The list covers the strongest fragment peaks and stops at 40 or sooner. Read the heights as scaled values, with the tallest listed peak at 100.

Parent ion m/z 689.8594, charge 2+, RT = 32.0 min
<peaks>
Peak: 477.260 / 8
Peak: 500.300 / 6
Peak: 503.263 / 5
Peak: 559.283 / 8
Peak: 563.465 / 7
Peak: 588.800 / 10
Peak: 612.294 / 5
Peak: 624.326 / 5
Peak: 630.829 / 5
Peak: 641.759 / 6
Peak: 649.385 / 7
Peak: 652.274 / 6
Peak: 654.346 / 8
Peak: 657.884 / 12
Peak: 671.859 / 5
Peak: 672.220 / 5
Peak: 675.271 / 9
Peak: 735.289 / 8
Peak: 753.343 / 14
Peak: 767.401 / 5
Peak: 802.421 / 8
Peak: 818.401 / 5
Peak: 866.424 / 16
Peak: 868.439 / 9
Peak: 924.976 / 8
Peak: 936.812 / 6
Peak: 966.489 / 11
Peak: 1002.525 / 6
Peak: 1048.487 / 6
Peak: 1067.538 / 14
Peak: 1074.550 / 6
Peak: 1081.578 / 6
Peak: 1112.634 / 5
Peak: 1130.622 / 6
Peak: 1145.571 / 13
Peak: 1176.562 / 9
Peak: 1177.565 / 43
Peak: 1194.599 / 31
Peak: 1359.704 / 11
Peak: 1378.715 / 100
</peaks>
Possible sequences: {"ALQTVIEM(+15.99)KDSK": "very strong, 99%"}
Modifications: oxidation on M8 | Explained intensity: 56% | Cleavages seen: 6 of 11 | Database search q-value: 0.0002 | Neutral mass: 1377.704 Da
Interpreted peaks:
477.260	y4+
588.800	y10-H2O++
654.346	y11++
753.343	y6+
802.421	y7-CH4SO+
866.424	y7+
1081.578	b10-CH4SO+
1145.571	b10+
1177.565	y10-NH3+
1194.599	y10+
1378.715	parent+

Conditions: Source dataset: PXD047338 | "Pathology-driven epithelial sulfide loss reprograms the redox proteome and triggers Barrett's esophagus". In terms of species, the sample is from Homo sapiens. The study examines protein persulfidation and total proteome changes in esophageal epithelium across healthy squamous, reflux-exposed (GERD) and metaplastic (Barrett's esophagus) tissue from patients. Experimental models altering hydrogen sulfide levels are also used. Experimental condition: material: esophageal biopsy. Protease used: trypsin. Run on timsTOF Pro 2.